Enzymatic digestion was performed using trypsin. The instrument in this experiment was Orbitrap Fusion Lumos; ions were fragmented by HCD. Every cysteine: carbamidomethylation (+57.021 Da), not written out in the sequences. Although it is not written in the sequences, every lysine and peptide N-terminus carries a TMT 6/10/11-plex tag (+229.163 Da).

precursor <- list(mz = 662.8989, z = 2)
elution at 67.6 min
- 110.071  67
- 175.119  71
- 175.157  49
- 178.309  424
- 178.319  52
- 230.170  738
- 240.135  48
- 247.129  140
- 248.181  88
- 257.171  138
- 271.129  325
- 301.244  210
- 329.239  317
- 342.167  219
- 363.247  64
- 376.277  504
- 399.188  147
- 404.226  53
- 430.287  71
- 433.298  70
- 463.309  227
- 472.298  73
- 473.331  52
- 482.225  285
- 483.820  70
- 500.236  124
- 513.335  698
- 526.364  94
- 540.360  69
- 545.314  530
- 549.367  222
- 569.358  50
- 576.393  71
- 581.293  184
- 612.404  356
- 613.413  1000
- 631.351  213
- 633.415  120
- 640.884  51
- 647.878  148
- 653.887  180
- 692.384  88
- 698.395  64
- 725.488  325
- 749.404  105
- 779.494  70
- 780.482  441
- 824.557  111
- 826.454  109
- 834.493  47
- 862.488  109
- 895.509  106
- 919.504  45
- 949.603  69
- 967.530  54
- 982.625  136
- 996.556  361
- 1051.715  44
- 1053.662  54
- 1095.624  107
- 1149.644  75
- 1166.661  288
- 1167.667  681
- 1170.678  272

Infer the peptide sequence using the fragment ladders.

Precursor m/z 662.8989, charge 2+, neutral mass 1323.783 Da.

The y ions, taken from the C-terminus, build up from water plus a proton (19.018):
y1 376.277: +357.259 = K(+229.16)
y2 463.309: +87.032 = S
y3 576.393: +113.084 = L/I
y4 633.415: +57.022 = G
y5 780.482: +147.067 = F
y6 895.509: +115.027 = D
y7 996.556: +101.047 = T
MH+ exceeds the last y ion by 328.23, corresponding to V with the terminal +229.16

b series | from N-terminus | start H+ (1.007):
b1 329.239: +328.232 = V with the terminal +229.16
b2 430.287: +101.048 = T
b3 545.314: +115.027 = D
b4 692.384: +147.070 = F
b5 749.404: +57.020 = G
b6 862.488: +113.084 = L/I
From the last b ion up to MH+ less water: 444.29 = perhaps K(+229.16) + S (order unknown)

The peptide matched here is VTDFGLSK; its mass is calculated as 1323.780 Da. The masses do not tell L from I, so that choice is not read from the ladders.

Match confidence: near certain
Assigned peaks:
m/z 376.277: y1
m/z 463.309: y2
m/z 576.393: y3
m/z 633.415: y4
m/z 780.482: y5
m/z 895.509: y6
m/z 996.556: y7
m/z 329.239: b1
m/z 430.287: b2
m/z 545.314: b3
m/z 692.384: b4
m/z 749.404: b5
m/z 862.488: b6
m/z 301.244: a1
m/z 834.493: a6
m/z 653.887: prec-H2O++
m/z 230.170: whole tag